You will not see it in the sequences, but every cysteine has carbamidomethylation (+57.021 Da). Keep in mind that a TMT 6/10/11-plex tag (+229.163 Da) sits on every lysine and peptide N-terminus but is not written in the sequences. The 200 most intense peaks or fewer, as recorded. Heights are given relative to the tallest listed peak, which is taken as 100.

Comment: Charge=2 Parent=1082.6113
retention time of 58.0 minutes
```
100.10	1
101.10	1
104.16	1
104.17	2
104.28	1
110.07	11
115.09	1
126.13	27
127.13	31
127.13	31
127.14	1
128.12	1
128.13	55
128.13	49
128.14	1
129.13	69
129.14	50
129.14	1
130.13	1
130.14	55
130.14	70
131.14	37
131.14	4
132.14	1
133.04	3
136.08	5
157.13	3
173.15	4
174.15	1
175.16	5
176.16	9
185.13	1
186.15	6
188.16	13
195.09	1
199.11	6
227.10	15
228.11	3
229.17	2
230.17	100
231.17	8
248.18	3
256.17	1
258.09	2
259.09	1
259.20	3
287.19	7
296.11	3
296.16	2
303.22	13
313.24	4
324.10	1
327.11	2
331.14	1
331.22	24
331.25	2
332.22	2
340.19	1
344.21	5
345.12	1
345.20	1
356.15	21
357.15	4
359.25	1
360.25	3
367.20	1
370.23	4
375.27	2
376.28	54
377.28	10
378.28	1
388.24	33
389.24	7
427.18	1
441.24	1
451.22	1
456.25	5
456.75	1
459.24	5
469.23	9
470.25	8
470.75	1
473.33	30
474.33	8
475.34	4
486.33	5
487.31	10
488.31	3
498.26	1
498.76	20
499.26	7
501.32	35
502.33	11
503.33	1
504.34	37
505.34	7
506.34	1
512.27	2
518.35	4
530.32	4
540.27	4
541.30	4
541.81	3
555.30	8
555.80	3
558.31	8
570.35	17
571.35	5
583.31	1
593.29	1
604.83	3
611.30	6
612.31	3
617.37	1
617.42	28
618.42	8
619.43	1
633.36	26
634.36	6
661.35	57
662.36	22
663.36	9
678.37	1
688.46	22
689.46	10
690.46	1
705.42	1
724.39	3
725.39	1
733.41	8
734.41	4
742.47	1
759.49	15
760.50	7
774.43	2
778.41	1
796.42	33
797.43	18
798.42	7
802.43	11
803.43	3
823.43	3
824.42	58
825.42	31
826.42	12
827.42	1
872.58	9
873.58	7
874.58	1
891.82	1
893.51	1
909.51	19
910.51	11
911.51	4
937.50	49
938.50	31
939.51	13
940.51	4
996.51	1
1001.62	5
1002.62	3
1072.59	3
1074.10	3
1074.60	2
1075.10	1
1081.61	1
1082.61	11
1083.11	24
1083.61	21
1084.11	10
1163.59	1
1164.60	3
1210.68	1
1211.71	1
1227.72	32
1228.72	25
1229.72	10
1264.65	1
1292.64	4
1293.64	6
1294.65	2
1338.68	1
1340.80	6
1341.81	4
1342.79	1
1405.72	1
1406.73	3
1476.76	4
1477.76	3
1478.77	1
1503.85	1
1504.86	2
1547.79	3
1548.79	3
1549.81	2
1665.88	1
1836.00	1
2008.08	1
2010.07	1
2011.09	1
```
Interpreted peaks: y1 +K = 376.28; y2 +Q = 504.34; y3 +L = 617.42; y4 +A = 688.46; y5 +A = 759.49; y6 +L = 872.58; y7 +E = 1001.62; y9 +PE = 1227.72; y10 +L = 1340.80; y11 +Y = 1503.85; b1 +T = 331.22; b2 +G = 388.24; b3 +L = 501.32; b4 +C = 661.35; b5 +Y = 824.42; b6 +L = 937.50; b8 +PE = 1163.59; b9 +E = 1292.64; b10 +L = 1405.72; b11 +A = 1476.76; b12 +A = 1547.79; y1-NH3 = 359.25; y2-H2O = 486.33; y2-NH3 = 487.31; y5-NH3 = 742.47; y9-NH3 = 1210.68; b2-H2O = 370.23; a1 = 303.22; a2 = 360.25; a3 = 473.33; a4 = 633.36; a5 = 796.42; a6 = 909.51; a9 = 1264.65; precursor-NH3++ = 1074.10; precursor++ = 1082.61; int. LA-CO = 157.13; int. LA = 185.13; int. PE-CO = 199.11; int. PE = 227.10; int. LAA = 256.17; int. EE = 259.09; int. CY-CO = 296.11; int. CY = 324.10; int. GLC = 331.14; int. LPE = 340.19; int. PEE = 356.15; int. LPEE = 469.23; int. PEELA = 540.27; int. PEELAA = 611.30; imm C(cam) = 133.04; imm Y = 136.08; tag ion = 230.17; reporter = 126.13; reporter = 127.13; reporter = 127.13; reporter = 127.14; reporter = 128.12; reporter = 128.13; reporter = 128.13; reporter = 128.14; reporter = 129.13; reporter = 129.14; reporter = 129.14; reporter = 130.13; reporter = 130.14; reporter = 130.14; reporter = 131.14; reporter = 131.14; reporter isotope = 132.14; int. PE isotope = 228.11; tag ion isotope = 231.17; b1 isotope = 332.22; int. PEE isotope = 357.15; y1 isotope = 377.28; y1 2nd isotope = 378.28; b2 isotope = 389.24; a3 isotope = 474.33; y2-NH3 isotope = 488.31; b3 isotope = 502.33; b3 2nd isotope = 503.33; y2 isotope = 505.34; y2 2nd isotope = 506.34; int. PEELAA isotope = 612.31; y3 isotope = 618.42; y3 2nd isotope = 619.43; a4 isotope = 634.36; b4 isotope = 662.36; b4 2nd isotope = 663.36; y4 isotope = 689.46; y4 2nd isotope = 690.46; y5 isotope = 760.50; a5 isotope = 797.43; a5 2nd isotope = 798.42; b5 isotope = 825.42; b5 2nd isotope = 826.42; b5 3rd isotope = 827.42; y6 isotope = 873.58; y6 2nd isotope = 874.58; a6 isotope = 910.51; a6 2nd isotope = 911.51; b6 isotope = 938.50; b6 2nd isotope = 939.51; b6 3rd isotope = 940.51; y7 isotope = 1002.62; precursor-NH3++ isotope = 1074.60; precursor-NH3++ 2nd isotope = 1075.10; precursor++ isotope = 1083.11; precursor++ 2nd isotope = 1083.61; precursor++ 3rd isotope = 1084.11; y9 isotope = 1228.72; y9 2nd isotope = 1229.72; y10 isotope = 1341.81; b11 isotope = 1477.76; b11 2nd isotope = 1478.77; b12 isotope = 1548.79; b12 2nd isotope = 1549.81
Candidates:
- TGLCYLPEELAALQK - almost certain
Mods: only the fixed ones; Formula: C92[13C]8H164N20[15N]2O28S; Error: +3.0 ppm; Matched intensity: 85%; Order not shown by the fragments: P7-E8

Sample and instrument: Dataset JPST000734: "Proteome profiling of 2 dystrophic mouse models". Source species: Mus musculus. Sample details: strain: C57BL/6 background; material: tibialis anterior muscle; health: mixed: healthy and Duchenne muscular dystrophy models; time: 16 weeks of age; multiplexed genotypes: wild type, mdx, mdx52 (3 mice each); fraction: IEF fraction 50. Proteins were proteolysed with trypsin. The measurements used Q Exactive as the mass spectrometer and HCD for fragmentation.